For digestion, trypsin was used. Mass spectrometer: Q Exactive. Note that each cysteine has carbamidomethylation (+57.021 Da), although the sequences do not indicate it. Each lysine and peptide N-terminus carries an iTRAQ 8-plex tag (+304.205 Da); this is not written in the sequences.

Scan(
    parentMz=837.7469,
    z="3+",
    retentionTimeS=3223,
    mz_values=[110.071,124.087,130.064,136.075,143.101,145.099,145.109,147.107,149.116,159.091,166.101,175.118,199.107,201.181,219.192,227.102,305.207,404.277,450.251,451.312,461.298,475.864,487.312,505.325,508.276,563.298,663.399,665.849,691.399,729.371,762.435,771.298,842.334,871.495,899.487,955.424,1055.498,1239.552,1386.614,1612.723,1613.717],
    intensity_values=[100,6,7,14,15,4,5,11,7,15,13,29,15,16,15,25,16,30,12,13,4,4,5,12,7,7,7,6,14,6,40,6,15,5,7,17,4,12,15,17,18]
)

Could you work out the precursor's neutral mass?
Using (m/z − 1.00728) × 3, the mass is 2510.219 Da.

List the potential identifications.
VTWAHPEFGQVLASCSFDR
Probability: 99%
Alternatives: none

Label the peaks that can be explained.
110.071 is imm(H); 159.091 is imm(W); 175.118 is y1; 199.107 is PE-CO internal; 227.102 is PE internal; 305.207 is tag ion; 404.277 is b1; 450.251 is b5^2+; 487.312 is b2-H2O; 505.325 is b2; 563.298 is b7^2+; 663.399 is a3; 691.399 is b3; 729.371 is b10^2+; 762.435 is b4; 771.298 is y6; 842.334 is y7; 871.495 is a5; 899.487 is b5; 955.424 is y8; 1239.552 is y11; 1386.614 is y12; 1612.723 is y14; 1613.717 is y14 M+1

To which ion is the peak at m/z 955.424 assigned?
m/z 955.424 represents y8, namely the last 8 residues (LASCSFDR), charge 1+.

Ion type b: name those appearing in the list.
b1, b2, b3, b4, b5, b7 and b10.

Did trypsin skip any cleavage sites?
It has none.

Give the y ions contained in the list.
y1, y6, y7, y8, y11, y12 and y14.